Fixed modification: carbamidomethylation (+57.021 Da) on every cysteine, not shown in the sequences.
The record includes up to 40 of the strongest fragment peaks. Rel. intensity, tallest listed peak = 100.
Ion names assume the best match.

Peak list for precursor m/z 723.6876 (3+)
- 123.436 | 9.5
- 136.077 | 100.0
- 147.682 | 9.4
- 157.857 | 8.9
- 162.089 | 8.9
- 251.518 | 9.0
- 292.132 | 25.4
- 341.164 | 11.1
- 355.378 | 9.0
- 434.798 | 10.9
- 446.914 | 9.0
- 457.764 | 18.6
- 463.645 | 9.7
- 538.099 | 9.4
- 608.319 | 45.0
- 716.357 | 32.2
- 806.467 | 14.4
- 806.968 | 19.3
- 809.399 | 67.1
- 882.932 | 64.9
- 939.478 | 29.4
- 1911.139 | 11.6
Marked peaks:
457.764	y8^2
608.319	y10^2 +WD
716.357	y12^2 +TD
809.399	y13^2 +W
882.932	y14^2 +F
939.478	y15^2 +L
292.132	b3 +AGY
136.077	Y immonium
Proposed sequence: AGYLFWTDWDRVNPSVSR (probable, 90%)
Chemical formula: C100H141N27O28
Monoisotopic mass: 2168.0439 Da
Mass error: -1.4 ppm
Explained intensity: 72%
Backbone bonds with an ion: 6 of 17
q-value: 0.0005
Protein: Sortilin-related receptor (LOC113495973, A0A7E5VR08)
Protein positions: 1067-1084
Neutral mass: 2168.041 Da
Residues the ladder does not order: A1-Y3, T7-D8, W9-D10, R11-R18

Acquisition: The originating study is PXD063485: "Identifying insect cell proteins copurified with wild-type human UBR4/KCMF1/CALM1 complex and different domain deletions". The sample was prepared from Trichoplusia ni. Experimental condition: strain: High Five cells; material: purified recombinant human UBR4/KCMF1/CALM1 complex with copurified insect proteins; extract: HisTrap affinity and size-exclusion purification. Proteolysis: trypsin. Setup: Orbitrap Exploris 480, HCD.